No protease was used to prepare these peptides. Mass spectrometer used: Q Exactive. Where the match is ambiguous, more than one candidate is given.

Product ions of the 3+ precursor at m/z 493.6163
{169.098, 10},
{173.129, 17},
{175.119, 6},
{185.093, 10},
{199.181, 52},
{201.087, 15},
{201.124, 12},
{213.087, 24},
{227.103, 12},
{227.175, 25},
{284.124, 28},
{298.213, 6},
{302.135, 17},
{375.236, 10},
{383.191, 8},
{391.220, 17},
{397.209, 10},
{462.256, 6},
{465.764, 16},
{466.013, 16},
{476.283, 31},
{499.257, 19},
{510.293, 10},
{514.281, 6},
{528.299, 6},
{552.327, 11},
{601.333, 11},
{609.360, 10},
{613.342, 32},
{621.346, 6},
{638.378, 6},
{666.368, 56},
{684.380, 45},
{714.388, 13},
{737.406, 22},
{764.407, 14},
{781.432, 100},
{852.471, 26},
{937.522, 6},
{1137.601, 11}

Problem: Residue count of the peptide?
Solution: 15 residues.

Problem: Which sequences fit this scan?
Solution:
  LLAETVAPAVRGANP (99%)

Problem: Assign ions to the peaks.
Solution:
613.342: y6
684.380: y7
781.432: y8
391.220: y8(2+)
852.471: y9
227.175: b2
298.213: b3
528.299: b5
213.087: y2-NH3
284.124: y3-NH3
764.407: y8-NH3
510.293: b5-H2O
609.360: b6-H2O
552.327: b11-H2O(2+)
199.181: a2
169.098: AP internal
173.129: TV-CO internal
201.087: AE internal
201.124: TV internal
302.135: AET internal

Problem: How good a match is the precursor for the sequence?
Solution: theoretical_mz=493.6157; error=+1.2 ppm.

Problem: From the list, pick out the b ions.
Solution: b2, b3 and b5.

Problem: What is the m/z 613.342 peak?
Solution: The peak at m/z 613.342 is y6: the last 6 residues (VRGANP), charge 1+.

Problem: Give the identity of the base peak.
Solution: The peak at m/z 781.432 belongs to y8, i.e. the last 8 residues (PAVRGANP), charge 1+.